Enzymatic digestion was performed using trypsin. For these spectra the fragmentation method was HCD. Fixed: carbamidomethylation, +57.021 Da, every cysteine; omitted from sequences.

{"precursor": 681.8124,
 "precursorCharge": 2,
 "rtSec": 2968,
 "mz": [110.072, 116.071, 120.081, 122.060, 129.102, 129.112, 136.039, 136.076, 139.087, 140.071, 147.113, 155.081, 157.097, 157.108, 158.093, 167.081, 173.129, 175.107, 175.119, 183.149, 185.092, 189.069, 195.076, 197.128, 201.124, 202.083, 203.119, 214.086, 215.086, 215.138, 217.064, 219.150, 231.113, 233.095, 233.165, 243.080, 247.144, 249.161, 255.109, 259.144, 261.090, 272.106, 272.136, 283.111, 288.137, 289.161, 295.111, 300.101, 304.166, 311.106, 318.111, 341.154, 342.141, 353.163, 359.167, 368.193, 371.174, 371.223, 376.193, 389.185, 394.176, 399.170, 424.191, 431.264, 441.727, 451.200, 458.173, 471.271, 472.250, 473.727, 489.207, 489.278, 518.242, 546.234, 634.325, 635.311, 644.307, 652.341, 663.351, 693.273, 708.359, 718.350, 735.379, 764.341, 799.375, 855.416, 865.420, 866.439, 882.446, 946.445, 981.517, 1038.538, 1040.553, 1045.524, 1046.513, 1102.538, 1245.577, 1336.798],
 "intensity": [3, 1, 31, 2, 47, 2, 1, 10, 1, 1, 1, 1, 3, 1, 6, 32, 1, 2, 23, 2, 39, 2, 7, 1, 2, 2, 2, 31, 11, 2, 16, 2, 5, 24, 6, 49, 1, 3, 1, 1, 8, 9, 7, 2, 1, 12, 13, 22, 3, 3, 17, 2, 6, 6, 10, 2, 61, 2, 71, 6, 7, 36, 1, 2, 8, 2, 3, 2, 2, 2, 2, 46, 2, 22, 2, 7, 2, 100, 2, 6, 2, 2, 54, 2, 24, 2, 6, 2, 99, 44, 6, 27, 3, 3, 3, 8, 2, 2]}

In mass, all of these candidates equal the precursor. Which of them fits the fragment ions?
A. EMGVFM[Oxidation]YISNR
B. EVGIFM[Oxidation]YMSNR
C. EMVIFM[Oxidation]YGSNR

It's A: EMGVFM[Oxidation]YISNR. Series b and y, matched ions: 12 for A, 3 for B and 5 for C.

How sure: 99%
Peak identities: 652.341: y5 | 882.446: y7-CH4SO | 376.193: y3 | 735.379: y6-CH4SO | 243.080: b2-H2O | 129.102: GV-CO internal | 489.278: y4 | 946.445: y7 | 399.170: b4-H2O | 120.081: imm F | 1038.538: y9-CH4SO | 233.095: a2 | 799.375: y6 | 175.119: y1 | 546.234: b5-H2O | 300.101: b3-H2O | 318.111: b3 | 295.111: FM[Oxidation] internal | 289.161: y2 | 136.076: imm Y | 359.167: y3-NH3 | 441.727: y7-CH4SO++ | 1102.538: y9 | 261.090: b2 | 272.136: y2-NH3 | 394.176: VFM[Oxidation] internal | 635.311: y5-NH3 | 981.517: y8-CH4SO | 158.093: y1-NH3 | 693.273: b6-H2O | 458.173: FM[Oxidation]Y internal | 1045.524: y8 | 304.166: GVF internal | 157.097: GV internal | 311.106: M[Oxidation]Y internal | 473.727: y7++ | 189.069: MG internal | 202.083: SN internal | 451.200: GVFM[Oxidation] internal | 471.271: y4-H2O | 472.250: y4-NH3 | 283.111: M[Oxidation]Y-CO internal | 129.112: imm R | 634.325: y5-H2O | 201.124: IS internal | 219.150: VF-CO internal | 173.129: IS-CO internal | 288.137: MGV internal | 424.191: M[Oxidation]YI internal | 157.108: y1-H2O | 247.144: VF internal